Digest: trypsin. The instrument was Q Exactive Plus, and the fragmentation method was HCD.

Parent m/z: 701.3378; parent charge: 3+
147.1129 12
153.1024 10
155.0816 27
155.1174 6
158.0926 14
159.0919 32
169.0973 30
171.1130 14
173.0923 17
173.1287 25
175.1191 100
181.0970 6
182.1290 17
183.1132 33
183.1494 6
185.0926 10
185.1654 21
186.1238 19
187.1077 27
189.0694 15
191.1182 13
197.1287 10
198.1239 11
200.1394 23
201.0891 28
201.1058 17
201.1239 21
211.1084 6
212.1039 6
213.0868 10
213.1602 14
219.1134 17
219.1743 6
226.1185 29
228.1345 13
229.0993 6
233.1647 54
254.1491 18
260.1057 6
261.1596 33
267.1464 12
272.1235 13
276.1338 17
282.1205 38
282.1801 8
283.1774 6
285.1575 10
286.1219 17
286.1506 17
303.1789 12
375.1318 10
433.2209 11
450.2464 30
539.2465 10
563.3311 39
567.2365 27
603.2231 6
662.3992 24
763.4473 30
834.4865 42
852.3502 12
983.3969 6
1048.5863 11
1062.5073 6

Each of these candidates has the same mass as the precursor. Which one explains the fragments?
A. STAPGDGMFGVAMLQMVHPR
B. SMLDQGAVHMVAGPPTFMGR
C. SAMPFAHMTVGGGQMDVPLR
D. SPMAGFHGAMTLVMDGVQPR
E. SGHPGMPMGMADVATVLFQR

Select E (SGHPGMPMGMADVATVLFQR). Matching the b and y ions to the spectrum gives 1 for A, 1 for B, 1 for C, 2 for D and 12 for E.

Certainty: confident
Fragment assignments: 175.12: y(1) | 303.18: y(2) | 450.25: y(3) | 563.33: y(4) | 662.40: y(5) | 763.45: y(6) | 834.49: y(7) | 1048.59: y(9) | 282.12: b(3) | 567.24: b(6) | 852.35: b(9) | 983.40: b(10) | 158.09: y(1)-NH3 | 286.15: y(2)-NH3 | 433.22: y(3)-NH3 | 260.11: int GMA | 286.12: int PGM | 375.13: int GMAD